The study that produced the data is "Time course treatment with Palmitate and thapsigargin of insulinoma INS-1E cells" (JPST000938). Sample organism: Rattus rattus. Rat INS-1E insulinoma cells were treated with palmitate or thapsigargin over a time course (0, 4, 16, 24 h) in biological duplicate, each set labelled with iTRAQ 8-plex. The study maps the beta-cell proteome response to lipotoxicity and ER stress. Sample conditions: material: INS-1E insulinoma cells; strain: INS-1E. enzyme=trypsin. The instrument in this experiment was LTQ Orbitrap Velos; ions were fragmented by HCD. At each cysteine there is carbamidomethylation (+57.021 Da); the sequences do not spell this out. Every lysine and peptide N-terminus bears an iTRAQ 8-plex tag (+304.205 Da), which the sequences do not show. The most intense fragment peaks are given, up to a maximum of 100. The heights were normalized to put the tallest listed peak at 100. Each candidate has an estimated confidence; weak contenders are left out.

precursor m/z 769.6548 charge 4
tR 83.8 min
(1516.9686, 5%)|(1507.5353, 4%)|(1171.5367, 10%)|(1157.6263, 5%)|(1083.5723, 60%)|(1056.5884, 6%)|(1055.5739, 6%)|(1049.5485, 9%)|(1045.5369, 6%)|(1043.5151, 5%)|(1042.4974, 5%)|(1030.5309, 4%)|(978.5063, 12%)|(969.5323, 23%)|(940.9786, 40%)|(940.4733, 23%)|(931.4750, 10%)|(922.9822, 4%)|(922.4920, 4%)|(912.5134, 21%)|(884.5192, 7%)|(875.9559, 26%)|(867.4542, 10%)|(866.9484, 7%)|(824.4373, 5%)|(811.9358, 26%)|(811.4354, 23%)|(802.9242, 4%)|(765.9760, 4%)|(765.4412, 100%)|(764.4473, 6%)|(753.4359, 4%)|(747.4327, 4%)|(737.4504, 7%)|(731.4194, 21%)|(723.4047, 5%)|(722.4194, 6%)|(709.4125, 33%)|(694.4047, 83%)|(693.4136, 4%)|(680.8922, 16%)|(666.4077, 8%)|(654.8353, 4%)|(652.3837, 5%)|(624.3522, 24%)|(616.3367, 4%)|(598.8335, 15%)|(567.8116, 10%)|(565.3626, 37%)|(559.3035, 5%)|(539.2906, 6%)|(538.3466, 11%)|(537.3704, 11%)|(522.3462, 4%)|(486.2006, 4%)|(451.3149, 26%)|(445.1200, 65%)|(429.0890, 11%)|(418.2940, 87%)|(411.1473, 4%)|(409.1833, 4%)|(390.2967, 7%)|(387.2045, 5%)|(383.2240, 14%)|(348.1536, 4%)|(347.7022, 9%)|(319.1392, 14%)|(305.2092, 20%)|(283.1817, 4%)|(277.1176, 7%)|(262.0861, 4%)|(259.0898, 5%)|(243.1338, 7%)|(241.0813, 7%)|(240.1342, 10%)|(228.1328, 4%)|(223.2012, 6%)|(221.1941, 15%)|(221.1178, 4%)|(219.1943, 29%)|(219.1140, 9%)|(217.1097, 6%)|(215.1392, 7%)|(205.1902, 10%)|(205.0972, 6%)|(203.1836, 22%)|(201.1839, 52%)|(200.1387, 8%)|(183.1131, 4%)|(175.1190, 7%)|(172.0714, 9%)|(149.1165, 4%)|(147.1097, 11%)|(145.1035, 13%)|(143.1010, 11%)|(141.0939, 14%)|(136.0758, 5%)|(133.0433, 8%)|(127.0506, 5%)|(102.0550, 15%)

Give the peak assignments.
m/z 102.0550: immonium E
m/z 133.0433: immonium C(cam)
m/z 172.0714: internal-GN
m/z 200.1387: internal-NI-CO
m/z 205.0972: internal-FG
m/z 215.1392: internal-TI
m/z 219.1140: internal-AF
m/z 228.1328: internal-NI
m/z 241.0813: internal-EE-H2O
m/z 243.1338: internal-IE
m/z 259.0898: internal-EE
m/z 262.0861: internal-CT
m/z 277.1176: internal-FE
m/z 305.2092: cleaved tag
m/z 319.1392: internal-FGN
m/z 348.1536: internal-FEA
m/z 390.2967: a1
m/z 418.2940: b1
m/z 451.3149: y1
m/z 537.3704: a2
m/z 538.3466: y2
m/z 559.3035: y8-NH3²⁺
m/z 565.3626: b2
m/z 567.8116: y8²⁺
m/z 624.3522: y9²⁺
m/z 652.3837: y3
m/z 666.4077: a3
m/z 680.8922: y10²⁺
m/z 694.4047: b3
m/z 709.4125: y4
m/z 722.4194: y11-H2O²⁺
m/z 731.4194: y11²⁺
m/z 737.4504: a4
m/z 747.4327: b4-H2O
m/z 765.4412: b4
m/z 802.9242: y12-NH3²⁺
m/z 811.4354: y12²⁺
m/z 811.9358: y12²⁺ M+1
m/z 824.4373: y5
m/z 866.9484: y13-H2O²⁺
m/z 867.4542: y13-H2O²⁺ M+1
m/z 875.9559: y13²⁺
m/z 884.5192: a5
m/z 912.5134: b5
m/z 931.4750: y14-H2O²⁺
m/z 940.4733: y14²⁺
m/z 940.9786: y14²⁺ M+1
m/z 969.5323: b6
m/z 978.5063: y7
m/z 1045.5369: y16-NH3²⁺
m/z 1049.5485: b15²⁺
m/z 1055.5739: a7
m/z 1056.5884: a7 M+1
m/z 1083.5723: b7

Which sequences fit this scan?
1) LFEAFGNIEECTILRGPDGNSK (prob. 0.99)